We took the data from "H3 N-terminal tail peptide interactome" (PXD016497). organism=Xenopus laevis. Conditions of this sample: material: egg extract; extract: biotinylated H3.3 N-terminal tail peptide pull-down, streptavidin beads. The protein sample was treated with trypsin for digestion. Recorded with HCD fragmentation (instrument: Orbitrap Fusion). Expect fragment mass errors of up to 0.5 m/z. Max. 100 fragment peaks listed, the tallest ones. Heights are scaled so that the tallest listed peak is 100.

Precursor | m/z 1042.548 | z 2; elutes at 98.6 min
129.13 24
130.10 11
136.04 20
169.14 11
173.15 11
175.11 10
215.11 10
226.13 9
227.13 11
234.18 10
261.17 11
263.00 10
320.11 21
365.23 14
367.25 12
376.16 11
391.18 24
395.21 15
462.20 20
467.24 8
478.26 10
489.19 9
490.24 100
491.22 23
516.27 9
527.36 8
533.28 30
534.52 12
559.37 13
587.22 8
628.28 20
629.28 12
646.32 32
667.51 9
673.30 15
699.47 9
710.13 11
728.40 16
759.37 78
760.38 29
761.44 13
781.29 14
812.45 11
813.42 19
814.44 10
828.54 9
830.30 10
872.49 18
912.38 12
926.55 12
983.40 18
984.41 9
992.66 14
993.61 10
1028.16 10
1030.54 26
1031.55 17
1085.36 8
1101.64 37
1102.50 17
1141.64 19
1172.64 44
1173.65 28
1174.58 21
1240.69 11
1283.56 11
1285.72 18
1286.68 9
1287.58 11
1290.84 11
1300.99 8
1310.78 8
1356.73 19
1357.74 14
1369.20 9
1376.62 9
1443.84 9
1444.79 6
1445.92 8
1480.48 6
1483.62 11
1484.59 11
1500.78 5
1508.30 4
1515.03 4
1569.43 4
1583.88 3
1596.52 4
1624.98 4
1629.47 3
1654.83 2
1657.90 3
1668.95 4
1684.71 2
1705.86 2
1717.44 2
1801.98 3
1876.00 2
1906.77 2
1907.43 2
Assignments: 234.18 -> y2 +SK, 365.23 -> y3 +M, 478.26 -> y4 +I, 759.37 -> y7 +PAL, 872.49 -> y8 +L, 1030.54 -> y10 +SA, 1101.64 -> y11 +A, 1172.64 -> y12 +A, 1285.72 -> y13 +L, 1356.73 -> y14 +A, 1443.84 -> y15 +S, 320.11 -> b2 +RY, 391.18 -> b3 +A, 490.24 -> b4 +V, 728.40 -> b6 +C[Trioxidation]S, 912.38 -> b8 +AL, 983.40 -> b9 +A, 1141.64 -> b11 +AS, 781.29 -> b7-H2O, 129.13 -> a1, 462.20 -> a4, 136.04 -> immonium Y, 491.22 -> b4 M+1, 760.38 -> y7 M+1, 984.41 -> b9 M+1, 1031.55 -> y10 M+1, 1102.50 -> y11 M+1, 1173.65 -> y12 M+1, 1286.68 -> y13 M+1, 1357.74 -> y14 M+1, 1444.79 -> y15 M+1
Ranking: {"RYAVC[Trioxidation]SALAASALPALIMSK": 0.90}
Modified residues: trioxidation on C5
Formula: C90H154N24O28S2
Intensity explained: 53%
Backbone bonds with an ion: 15 of 19
Neutral mass: 2083.081 Da
Stretches of unproven order: R1-Y2, P14-L16, S19-K20